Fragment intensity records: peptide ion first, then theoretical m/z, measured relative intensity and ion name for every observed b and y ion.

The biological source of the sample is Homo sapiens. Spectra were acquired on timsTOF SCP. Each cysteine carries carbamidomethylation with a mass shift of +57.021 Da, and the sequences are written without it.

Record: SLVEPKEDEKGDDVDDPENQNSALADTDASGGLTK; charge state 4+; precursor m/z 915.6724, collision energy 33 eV
248.160/54 <y2>
300.192/31 <b3>
361.245/34 <y3>
418.266/64 <y4>
425.219/74 <y9(2+)>
429.234/48 <b4>
475.287/85 <y5>
518.251/70 <y11(2+)>
562.320/35 <y6>
574.793/100 <y12(2+)>
610.312/55 <y13(2+)>
633.357/63 <y7>
653.828/54 <y14(2+)>
710.849/43 <y15(2+)>
748.384/68 <y8>
771.370/35 <b14(2+)>
774.879/31 <y16(2+)>
831.900/64 <y17(2+)>
849.431/59 <y9>
886.397/53 <b16(2+)>
898.452/4 <b8>
964.458/72 <y10>
999.445/61 <b18(2+)>
1035.495/58 <y11>
1120.495/43 <b20(2+)>
1148.579/4 <y12>
1177.517/62 <b21(2+)>
1219.616/36 <y13>
1256.552/31 <b23(2+)>
1306.649/26 <y14>
1313.094/22 <b24(2+)>
1348.612/37 <b25(2+)>
1420.691/21 <y15>

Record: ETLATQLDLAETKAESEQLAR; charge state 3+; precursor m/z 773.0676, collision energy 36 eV
231.098/28 <b2>
344.182/28 <b3>
359.240/28 <y3>
415.219/21 <b4>
516.266/43 <b5>
516.278/7 <y9(2+)>
566.801/29 <y10(2+)>
616.341/25 <y5>
631.323/30 <y11(2+)>
644.325/23 <b6>
666.841/46 <y12(2+)>
703.373/19 <y6>
757.409/12 <b7>
780.897/3 <y14(2+)>
832.416/13 <y7>
837.439/30 <y15(2+)>
901.468/33 <y16(2+)>
903.453/13 <y8>
951.992/100 <y17(2+)>
985.520/3 <b9>
987.511/36 <y18(2+)>
1031.548/16 <y9>
1044.053/11 <y19(2+)>
1185.600/3 <b11>
1261.638/13 <y11>

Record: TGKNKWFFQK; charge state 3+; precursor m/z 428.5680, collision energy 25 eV
275.171/34 <y2>
422.240/54 <y3>
442.245/77 <y6(2+)>
569.296/67 <b9(2+)>
569.308/100 <y4>
591.825/22 <y9(2+)>
715.389/9 <b6>
755.388/77 <y5>
1009.525/43 <b8>

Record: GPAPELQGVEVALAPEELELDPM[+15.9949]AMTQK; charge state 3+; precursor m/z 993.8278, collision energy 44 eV
452.214/25 <b5>
578.297/66 <y5>
693.357/100 <b7>
822.385/57 <y7>
859.902/97 <y15(2+)>
937.412/21 <y8>
1050.496/67 <y9>
1148.595/30 <b12>

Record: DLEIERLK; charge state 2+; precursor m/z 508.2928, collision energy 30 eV
229.118/48 <b2>
260.197/54 <y2>
358.161/46 <b3>
416.298/34 <y3>
545.341/85 <y4>
600.288/39 <b5>
658.425/98 <y5>
756.389/35 <b6>
787.467/100 <y6>
869.473/32 <b7>

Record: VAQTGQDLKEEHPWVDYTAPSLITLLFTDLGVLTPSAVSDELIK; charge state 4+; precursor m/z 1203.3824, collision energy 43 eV
260.197/61 <y2>
502.324/63 <y4>
529.790/85 <y10(2+)>
580.314/100 <y11(2+)>
617.350/54 <y5>
704.383/34 <y6>
714.901/59 <y14(2+)>
771.443/87 <y15(2+)>
803.451/78 <y7>
961.520/28 <y9>
1058.573/61 <y10>
1085.016/72 <b19(2+)>
1159.620/50 <y11>
1272.705/17 <y12>

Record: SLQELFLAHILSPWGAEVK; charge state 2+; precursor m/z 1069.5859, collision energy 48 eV
446.261/99 <y4>
458.225/55 <b4>
571.309/51 <b5>
786.414/89 <y7>
831.461/100 <b7>
873.446/66 <y8>
986.531/60 <y9>

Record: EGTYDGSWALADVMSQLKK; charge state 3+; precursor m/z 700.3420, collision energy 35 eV
275.208/41 <y2>
288.119/34 <b3>
388.292/32 <y3>
451.182/42 <b4>
474.763/42 <y8(2+)>
510.281/55 <y9(2+)>
566.209/64 <b5>
566.823/47 <y10(2+)>
602.342/63 <y11(2+)>
603.382/63 <y5>
695.382/81 <y12(2+)>
710.263/49 <b7>
734.423/24 <y6>
767.408/100 <y14(2+)>
824.922/42 <y15(2+)>
833.491/31 <y7>
906.453/59 <y16(2+)>
948.518/14 <y8>
956.977/23 <y17(2+)>
967.379/6 <b9>
985.488/41 <y18(2+)>
1019.555/57 <y9>
1132.639/36 <y10>
1203.677/27 <y11>